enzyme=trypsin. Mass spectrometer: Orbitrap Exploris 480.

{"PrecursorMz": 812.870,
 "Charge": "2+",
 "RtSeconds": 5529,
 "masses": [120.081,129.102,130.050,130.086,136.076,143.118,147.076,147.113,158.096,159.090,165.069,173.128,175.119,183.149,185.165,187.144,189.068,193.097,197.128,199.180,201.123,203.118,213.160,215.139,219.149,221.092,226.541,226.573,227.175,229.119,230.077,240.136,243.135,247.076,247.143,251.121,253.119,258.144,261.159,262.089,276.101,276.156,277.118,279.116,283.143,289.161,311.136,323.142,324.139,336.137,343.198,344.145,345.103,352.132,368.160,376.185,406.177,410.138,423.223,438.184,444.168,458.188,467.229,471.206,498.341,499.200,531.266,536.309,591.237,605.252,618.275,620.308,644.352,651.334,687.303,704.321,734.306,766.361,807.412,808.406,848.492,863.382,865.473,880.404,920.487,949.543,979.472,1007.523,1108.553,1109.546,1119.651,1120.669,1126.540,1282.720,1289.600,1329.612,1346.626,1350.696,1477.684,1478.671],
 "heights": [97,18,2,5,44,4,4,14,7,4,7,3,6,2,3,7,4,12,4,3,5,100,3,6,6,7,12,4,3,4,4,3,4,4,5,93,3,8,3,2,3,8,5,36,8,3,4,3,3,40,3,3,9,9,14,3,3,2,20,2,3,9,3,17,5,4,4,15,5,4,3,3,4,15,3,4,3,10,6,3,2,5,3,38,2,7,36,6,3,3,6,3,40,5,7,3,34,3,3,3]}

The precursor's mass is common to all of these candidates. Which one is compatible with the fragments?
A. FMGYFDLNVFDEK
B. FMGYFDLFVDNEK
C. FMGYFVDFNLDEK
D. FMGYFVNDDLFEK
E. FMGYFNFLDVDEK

D

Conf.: 0.99
What each peak is: 147.113 is y1; 276.156 is y2; 423.223 is y3; 536.309 is y4; 651.334 is y5; 766.361 is y6; 880.404 is y7; 979.472 is y8; 1126.540 is y9; 1289.600 is y10; 1346.626 is y11; 279.116 is b2; 336.137 is b3; 499.200 is b4; 129.102 is y1-H2O; 130.086 is y1-NH3; 258.144 is y2-H2O; 863.382 is y7-NH3; 251.121 is a2; 471.206 is a4; 189.068 is int. MG; 193.097 is int. GY-CO; 201.123 is int. DL-CO; 219.149 is int. FV-CO; 221.092 is int. GY; 229.119 is int. DL; 230.077 is int. ND; 247.143 is int. FV; 261.159 is int. LF; 277.118 is int. FE; 283.143 is int. YF-CO; 311.136 is int. YF; 344.145 is int. DDL; 345.103 is int. NDD; 352.132 is int. MGY; 368.160 is int. GYF; 376.185 is int. DLF; 458.188 is int. NDDL; 467.229 is int. GYFV; 120.081 is Imm-F; 136.076 is Imm-Y